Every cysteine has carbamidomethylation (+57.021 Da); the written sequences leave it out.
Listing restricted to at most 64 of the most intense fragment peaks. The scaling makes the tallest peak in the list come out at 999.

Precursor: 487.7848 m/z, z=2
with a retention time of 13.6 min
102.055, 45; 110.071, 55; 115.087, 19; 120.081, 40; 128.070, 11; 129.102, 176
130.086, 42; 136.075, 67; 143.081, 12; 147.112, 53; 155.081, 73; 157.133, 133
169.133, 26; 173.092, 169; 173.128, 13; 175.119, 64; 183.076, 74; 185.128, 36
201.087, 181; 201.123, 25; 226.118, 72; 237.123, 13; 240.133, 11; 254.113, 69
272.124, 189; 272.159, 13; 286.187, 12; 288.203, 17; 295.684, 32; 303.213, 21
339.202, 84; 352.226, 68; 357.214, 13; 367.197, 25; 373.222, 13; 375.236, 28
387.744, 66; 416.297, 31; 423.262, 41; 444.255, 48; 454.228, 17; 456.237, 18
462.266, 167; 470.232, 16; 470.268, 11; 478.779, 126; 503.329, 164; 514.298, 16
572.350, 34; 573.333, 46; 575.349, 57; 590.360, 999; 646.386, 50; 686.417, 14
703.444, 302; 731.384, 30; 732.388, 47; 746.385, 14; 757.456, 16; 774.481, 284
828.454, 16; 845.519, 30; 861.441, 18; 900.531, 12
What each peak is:
y5 590.36
y6 703.44
y7 774.48
b3 272.12
b2 201.09
y1-H2O 129.10
a2 173.09
y4 503.33
int. AI-CO 157.13
precursor-H2O 2+ 478.78
b2-H2O 183.08
b3-H2O 254.11
y6 2+ 352.23
y7 2+ 387.74
y1 147.11
int. SSLR 444.26
y5-NH3 573.33
a1 102.06
y1-NH3 130.09
y8 2+ 423.26
int. AI 185.13
y5-H2O 572.35
y5 2+ 295.68
y3 416.30
y8 845.52
int. IS 201.12
b4-H2O 367.20
y2 303.21
int. AA-CO 115.09
b5-H2O 454.23
b8 828.45
y7-NH3 757.46
y6-NH3 686.42
int. AIS 272.16
int. IS-CO 173.13
int. AA 143.08
y2-NH3 286.19
Top candidate: EAAISSLRK
Confidence: 99%
Formula: C41H75N13O14
Theoretical neutral mass: 973.5556 Da
Precursor mass error: -0.6 ppm
Bond coverage: 8 of 8
Species: Homo sapiens
Order not fixed by the main ion series: none

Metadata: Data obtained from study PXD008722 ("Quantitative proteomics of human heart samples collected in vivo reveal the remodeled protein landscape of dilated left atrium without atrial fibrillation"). The analysed material came from Homo sapiens. Recorded for this sample: material: right atrium biopsy; clinical group: mitral valve regurgitation; fraction: 12. Digestion protease: trypsin. Instrument: Q Exactive (fragmentation by HCD).